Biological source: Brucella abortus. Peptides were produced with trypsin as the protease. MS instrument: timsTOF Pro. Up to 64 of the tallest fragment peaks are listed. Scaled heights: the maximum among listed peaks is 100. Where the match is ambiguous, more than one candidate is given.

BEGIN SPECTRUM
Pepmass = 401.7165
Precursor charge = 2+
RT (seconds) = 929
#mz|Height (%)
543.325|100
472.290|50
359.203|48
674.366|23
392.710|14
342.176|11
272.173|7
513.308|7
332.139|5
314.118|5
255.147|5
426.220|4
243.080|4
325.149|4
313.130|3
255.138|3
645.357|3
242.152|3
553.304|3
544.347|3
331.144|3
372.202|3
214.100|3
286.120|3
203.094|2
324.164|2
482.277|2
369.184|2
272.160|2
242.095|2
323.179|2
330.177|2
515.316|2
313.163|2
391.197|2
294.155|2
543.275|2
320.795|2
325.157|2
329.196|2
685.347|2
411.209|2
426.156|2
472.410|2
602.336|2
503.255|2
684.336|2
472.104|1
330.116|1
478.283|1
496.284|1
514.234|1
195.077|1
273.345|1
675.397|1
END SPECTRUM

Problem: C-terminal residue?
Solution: That is arginine (R).

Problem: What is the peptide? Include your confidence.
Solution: QMAISPR 99%

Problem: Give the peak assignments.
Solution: y2 272.173, y3 359.203, y4 472.290, y5 543.325, y6 674.366, b3 331.144, y2-NH3 255.147, y3-NH3 342.176, b2-H2O 242.095, b2-NH3 243.080, b3-H2O 313.130, b3-NH3 314.118, b4-H2O 426.220, b5-NH3 514.234, parent-H2O++ 392.710, int(AIS) 272.160

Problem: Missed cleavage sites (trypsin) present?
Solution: No missed sites.

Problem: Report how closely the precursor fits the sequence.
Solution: The error is +2.2 ppm relative to the theoretical m/z of 401.7156.